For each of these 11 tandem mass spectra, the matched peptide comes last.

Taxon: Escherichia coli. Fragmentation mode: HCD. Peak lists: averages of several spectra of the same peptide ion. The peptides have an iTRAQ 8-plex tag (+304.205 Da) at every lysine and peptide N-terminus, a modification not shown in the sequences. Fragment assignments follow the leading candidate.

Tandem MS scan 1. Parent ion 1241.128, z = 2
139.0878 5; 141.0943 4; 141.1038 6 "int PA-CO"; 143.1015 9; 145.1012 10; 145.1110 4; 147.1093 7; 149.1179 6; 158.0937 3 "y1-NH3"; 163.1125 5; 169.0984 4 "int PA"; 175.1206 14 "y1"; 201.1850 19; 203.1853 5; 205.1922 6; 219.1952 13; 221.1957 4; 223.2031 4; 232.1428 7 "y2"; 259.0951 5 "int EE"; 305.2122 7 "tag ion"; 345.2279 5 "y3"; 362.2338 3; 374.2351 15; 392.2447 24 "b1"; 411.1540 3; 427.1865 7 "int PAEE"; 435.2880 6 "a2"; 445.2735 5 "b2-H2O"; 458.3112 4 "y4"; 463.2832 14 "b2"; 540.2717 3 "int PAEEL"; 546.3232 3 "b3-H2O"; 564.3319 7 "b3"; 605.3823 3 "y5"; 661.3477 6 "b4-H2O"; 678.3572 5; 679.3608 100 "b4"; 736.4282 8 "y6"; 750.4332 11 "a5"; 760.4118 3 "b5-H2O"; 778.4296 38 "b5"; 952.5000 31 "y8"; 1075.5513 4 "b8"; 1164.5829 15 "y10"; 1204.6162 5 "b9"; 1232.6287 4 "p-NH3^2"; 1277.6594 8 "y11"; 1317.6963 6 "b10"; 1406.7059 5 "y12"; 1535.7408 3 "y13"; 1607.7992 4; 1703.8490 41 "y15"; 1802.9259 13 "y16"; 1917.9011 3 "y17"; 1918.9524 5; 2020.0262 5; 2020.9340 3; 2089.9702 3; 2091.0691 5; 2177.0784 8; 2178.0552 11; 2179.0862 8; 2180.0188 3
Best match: SATDVPAEELPDSEMFLLGR 0.99
Protein: ECA polysaccharide chain length modulation protein (wzzE, P0AG00)
Protein positions: 242-261

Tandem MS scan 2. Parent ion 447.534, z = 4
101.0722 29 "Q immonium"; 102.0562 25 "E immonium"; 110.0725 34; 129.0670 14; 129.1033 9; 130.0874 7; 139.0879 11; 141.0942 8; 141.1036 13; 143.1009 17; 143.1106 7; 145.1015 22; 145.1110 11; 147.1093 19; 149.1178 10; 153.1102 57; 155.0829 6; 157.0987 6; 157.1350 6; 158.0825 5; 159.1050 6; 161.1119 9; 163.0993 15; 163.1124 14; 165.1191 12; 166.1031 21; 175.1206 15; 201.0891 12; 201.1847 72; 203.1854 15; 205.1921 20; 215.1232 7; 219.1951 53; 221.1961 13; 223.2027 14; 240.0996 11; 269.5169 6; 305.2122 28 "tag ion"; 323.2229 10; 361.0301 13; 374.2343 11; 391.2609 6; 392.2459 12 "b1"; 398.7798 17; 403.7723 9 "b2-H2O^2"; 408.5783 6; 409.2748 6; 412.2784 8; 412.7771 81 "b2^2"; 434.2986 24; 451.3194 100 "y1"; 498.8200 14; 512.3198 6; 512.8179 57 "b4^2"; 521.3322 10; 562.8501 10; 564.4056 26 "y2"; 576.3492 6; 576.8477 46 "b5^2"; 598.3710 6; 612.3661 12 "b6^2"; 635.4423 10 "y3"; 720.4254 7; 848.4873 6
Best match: SKAEQALK 0.99
Protein: Uncharacterized protein YqjD (yqjD, P64581)
Protein positions: 41-48

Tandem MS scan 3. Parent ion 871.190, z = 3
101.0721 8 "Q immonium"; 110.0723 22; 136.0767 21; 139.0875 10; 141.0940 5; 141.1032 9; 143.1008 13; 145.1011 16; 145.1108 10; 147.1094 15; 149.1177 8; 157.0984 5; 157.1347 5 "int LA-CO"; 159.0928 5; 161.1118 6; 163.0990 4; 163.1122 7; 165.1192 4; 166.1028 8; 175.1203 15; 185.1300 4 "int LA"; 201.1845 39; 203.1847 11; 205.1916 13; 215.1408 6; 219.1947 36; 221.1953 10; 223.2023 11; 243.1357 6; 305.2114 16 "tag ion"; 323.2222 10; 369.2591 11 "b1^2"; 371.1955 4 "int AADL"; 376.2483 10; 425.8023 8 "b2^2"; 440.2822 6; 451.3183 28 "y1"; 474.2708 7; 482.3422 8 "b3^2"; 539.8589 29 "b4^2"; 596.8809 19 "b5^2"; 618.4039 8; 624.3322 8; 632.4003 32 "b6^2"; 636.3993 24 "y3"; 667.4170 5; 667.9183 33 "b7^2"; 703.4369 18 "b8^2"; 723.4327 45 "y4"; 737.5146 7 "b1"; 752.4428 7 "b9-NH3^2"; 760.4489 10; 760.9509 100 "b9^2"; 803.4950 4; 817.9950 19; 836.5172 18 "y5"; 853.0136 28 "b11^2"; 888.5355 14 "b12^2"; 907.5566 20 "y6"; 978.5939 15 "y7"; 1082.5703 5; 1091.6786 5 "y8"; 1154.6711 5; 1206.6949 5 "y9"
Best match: KLLDNAAADLAAISGQK 0.99
Protein: Large ribosomal subunit protein uL5 (rplE, P62399)
Protein positions: 48-64

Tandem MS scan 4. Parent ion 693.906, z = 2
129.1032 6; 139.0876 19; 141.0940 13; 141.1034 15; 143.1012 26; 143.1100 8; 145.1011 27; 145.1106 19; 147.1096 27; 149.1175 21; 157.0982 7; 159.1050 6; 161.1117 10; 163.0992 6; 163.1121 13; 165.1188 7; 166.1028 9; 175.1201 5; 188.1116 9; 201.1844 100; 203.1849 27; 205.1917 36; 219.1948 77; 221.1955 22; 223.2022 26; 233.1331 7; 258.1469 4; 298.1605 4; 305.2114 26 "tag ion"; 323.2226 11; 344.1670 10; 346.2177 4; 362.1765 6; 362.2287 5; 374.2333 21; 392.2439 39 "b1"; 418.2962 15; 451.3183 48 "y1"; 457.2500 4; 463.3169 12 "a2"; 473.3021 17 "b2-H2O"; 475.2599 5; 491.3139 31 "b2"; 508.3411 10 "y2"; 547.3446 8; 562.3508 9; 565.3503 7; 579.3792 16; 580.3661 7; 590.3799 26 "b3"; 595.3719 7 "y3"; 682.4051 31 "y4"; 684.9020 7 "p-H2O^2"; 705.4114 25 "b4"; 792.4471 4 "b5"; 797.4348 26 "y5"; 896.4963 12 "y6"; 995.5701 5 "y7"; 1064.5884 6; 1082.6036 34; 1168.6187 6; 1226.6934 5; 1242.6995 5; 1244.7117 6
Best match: SVVN[Deamidated]SSGK 0.99
Protein: DNA-directed RNA polymerase subunit beta' (rpoC, P0A8T7)
Protein positions: 965-972

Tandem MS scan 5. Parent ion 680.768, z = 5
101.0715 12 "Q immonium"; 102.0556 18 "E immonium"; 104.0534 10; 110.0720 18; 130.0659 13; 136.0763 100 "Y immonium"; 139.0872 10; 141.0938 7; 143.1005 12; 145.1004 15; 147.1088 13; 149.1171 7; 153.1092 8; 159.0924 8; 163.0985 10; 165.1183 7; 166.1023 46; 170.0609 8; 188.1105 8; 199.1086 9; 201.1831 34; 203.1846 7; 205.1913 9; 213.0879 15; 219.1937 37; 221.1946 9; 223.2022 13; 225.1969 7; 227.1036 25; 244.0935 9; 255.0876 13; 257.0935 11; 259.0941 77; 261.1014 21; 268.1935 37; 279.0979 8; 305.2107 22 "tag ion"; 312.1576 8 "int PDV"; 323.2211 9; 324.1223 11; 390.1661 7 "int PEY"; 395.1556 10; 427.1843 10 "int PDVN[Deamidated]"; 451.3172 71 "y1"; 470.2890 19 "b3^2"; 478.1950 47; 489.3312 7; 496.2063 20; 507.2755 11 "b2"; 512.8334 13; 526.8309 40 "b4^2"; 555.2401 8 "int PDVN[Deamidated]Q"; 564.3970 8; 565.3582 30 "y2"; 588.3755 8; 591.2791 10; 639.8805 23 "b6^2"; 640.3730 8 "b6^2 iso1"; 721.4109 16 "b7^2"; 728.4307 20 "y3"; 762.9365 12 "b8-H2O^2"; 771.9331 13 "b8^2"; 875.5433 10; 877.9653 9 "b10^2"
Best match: SDKLPEYTPDVN[Deamidated]QLYDALYNK 0.98
Protein: Glycerophosphodiester phosphodiesterase, periplasmic (glpQ, P09394)
Protein positions: 317-337

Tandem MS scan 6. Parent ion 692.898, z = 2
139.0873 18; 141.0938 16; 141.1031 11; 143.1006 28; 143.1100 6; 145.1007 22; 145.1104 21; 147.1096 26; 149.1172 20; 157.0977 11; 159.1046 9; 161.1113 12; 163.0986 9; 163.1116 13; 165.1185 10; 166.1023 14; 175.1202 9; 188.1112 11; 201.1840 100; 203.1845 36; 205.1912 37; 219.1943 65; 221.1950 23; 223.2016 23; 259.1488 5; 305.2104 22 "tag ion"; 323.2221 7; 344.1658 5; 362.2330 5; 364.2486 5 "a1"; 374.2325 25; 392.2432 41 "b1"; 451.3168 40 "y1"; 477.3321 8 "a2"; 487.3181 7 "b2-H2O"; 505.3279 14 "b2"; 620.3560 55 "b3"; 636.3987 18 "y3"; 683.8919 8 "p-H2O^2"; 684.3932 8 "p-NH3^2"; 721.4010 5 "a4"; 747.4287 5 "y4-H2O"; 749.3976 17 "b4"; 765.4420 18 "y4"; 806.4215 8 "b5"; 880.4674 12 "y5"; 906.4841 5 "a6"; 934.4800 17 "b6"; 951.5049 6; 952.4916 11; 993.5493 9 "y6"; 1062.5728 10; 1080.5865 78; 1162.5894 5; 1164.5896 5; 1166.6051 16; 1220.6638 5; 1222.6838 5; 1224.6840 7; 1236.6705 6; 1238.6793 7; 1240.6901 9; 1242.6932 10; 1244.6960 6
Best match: SLDEGQK 0.99
Protein: Cold shock protein CspA (cspA, P0A9X9)
Protein positions: 44-50

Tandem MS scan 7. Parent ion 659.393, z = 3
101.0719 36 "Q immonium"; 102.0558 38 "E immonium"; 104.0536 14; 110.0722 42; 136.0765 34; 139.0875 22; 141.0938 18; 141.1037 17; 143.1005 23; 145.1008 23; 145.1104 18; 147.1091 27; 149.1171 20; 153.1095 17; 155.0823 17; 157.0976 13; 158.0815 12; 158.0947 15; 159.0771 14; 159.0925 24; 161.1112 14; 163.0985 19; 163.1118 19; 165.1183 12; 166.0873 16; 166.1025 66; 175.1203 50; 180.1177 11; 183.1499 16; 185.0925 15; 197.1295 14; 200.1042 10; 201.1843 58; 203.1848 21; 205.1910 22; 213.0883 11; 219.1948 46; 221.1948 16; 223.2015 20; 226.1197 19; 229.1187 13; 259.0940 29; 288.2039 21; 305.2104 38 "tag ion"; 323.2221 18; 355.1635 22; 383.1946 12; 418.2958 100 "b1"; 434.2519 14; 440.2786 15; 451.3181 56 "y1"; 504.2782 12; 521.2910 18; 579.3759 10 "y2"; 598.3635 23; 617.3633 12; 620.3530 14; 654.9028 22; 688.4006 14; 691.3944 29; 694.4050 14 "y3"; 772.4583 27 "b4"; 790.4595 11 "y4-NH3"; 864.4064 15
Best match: LPQEVQAVLN[Deamidated]QK 0.90
Protein: Probable pyruvate-flavodoxin oxidoreductase (ydbK, P52647)
Protein positions: 525-536

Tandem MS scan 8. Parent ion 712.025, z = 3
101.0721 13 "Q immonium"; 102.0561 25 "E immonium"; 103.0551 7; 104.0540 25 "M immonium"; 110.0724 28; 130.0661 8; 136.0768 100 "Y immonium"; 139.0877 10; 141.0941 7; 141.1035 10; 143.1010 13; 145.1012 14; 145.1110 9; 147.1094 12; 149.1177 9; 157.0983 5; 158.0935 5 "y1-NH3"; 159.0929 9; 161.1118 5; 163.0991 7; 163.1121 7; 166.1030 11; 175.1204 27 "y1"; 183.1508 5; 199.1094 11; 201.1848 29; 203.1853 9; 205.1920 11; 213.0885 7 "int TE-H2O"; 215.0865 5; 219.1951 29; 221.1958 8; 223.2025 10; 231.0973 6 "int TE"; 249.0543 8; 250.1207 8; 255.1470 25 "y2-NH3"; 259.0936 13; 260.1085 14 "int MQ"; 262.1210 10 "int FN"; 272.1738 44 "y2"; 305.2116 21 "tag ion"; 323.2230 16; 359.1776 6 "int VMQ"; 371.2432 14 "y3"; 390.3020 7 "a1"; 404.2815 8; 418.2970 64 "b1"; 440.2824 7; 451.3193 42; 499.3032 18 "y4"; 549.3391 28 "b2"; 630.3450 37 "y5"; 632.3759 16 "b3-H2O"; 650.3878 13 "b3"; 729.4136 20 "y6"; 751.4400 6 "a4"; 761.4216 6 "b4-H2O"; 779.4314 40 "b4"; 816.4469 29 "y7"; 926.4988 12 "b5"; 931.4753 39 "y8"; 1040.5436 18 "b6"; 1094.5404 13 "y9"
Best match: LMTEFNYN[Deamidated]SVMQVPR 0.99
Protein: Large ribosomal subunit protein uL5 (rplE, P62399)
Protein positions: 16-30

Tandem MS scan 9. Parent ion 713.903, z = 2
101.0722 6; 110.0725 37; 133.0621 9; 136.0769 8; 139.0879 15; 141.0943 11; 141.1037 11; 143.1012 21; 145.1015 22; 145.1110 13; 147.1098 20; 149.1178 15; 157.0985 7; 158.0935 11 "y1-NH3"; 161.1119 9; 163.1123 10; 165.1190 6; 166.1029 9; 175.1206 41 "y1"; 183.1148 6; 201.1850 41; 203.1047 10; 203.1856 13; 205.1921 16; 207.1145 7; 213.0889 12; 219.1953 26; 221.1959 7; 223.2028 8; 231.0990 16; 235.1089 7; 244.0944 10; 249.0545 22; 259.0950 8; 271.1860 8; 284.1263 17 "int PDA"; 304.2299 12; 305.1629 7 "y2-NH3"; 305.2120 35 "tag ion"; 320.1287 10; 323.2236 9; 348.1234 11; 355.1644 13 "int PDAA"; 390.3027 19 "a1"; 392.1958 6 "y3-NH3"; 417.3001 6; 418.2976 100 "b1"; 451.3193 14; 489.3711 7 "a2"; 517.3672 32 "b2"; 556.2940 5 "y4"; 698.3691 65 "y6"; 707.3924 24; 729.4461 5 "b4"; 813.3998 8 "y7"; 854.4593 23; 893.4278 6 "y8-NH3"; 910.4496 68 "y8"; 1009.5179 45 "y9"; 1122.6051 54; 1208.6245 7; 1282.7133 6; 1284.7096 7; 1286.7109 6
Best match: IVPDAAFSFR 0.99
Protein: NAD(P)H-flavin reductase (fre, P0AEN1)
Protein positions: 23-32

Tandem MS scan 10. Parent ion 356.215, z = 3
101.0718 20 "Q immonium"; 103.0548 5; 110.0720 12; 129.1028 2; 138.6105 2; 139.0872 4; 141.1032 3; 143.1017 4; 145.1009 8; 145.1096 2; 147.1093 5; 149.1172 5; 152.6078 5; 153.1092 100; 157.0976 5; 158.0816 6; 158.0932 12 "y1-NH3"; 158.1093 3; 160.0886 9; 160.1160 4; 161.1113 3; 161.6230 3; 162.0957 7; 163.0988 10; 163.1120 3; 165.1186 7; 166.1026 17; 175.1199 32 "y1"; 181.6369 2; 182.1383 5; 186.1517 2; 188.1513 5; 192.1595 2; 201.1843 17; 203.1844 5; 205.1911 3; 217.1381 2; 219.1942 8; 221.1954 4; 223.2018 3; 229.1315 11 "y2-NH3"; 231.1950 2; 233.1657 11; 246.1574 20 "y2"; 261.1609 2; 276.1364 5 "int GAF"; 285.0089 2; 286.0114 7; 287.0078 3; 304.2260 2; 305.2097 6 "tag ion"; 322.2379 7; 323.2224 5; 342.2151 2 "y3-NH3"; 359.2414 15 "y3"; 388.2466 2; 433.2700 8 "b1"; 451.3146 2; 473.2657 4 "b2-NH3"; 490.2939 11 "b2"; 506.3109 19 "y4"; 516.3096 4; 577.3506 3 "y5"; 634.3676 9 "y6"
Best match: QGAFIAR 0.99
Protein: 2,3,4,5-tetrahydropyridine-2,6-dicarboxylate N-succinyltransferase (dapD, P0A9D8)
Protein positions: 113-119

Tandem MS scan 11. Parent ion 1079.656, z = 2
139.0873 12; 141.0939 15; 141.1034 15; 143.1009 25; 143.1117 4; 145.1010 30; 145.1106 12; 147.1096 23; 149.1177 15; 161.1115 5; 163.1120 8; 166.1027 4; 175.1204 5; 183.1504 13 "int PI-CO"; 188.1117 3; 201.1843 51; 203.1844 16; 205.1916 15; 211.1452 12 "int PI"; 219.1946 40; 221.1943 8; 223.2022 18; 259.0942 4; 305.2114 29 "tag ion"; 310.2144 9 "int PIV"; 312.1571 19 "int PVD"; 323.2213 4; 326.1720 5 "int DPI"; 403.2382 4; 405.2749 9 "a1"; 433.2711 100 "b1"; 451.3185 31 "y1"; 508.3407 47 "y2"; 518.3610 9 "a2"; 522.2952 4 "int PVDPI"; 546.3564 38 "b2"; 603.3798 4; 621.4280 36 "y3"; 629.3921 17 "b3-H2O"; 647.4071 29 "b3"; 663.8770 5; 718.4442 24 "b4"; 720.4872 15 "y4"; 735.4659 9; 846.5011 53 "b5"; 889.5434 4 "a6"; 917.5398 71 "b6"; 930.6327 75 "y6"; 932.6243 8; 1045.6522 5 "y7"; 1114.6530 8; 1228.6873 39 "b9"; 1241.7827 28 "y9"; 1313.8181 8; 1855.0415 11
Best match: QLTAQAPVDPIVLGK 0.99
Protein: Ribosome maturation factor RimM (rimM, P0A7X6)
Protein positions: 4-18